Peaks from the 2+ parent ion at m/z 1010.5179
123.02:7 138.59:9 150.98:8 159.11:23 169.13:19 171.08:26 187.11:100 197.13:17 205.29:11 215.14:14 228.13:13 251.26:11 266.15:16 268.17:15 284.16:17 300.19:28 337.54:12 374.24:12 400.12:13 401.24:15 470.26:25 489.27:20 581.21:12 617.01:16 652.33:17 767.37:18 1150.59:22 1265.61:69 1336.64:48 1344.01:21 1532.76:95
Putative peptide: SVLTSPVAN[Deamidated]GVNLDYDGLGK
ID confidence: near certain
Mods: deamidation on N9
Chemical formula: C88H142N22O32
Theoretical neutral mass: 2019.0161 Da
Intensity explained: 81%
Backbone bonds with an ion: 11 of 19
From protein: Lysine-specific demethylase 2A (KDM2A, Q9Y2K7)
Protein positions: 390-409
Protein's organism: Homo sapiens
Measured neutral mass: 2019.021 Da
Stretches of unproven order: S1-V2, P6-V7, G10-L13, G17-K20
Marked peaks:
| m/z | ion |
|---|---|
| 374.24 | y4 |
| 489.27 | y5 |
| 652.33 | y6 |
| 767.37 | y7 |
| 1150.59 | y11 |
| 1265.61 | y12 |
| 1336.64 | y13 |
| 1532.76 | y15 |
| 187.11 | b2 |
| 300.19 | b3 |
| 401.24 | b4 |
| 470.26 | b5-H2O |
| 159.11 | a2 |
| 169.13 | int(PV-CO) |
| 197.13 | int(PV) |
| 215.14 | int(LT) |
| 228.13 | int(NL) |
| 266.15 | int(SPV-H2O) |
| 268.17 | int(PVA) |
| 284.16 | int(SPV) |

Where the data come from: In terms of species, the sample is from Homo sapiens. Conditions of this sample: strain: HEK293T; material: cells; method: Q Exactive, data-dependent MS/MS. The enzyme used for digestion was trypsin. For these spectra the fragmentation method was HCD.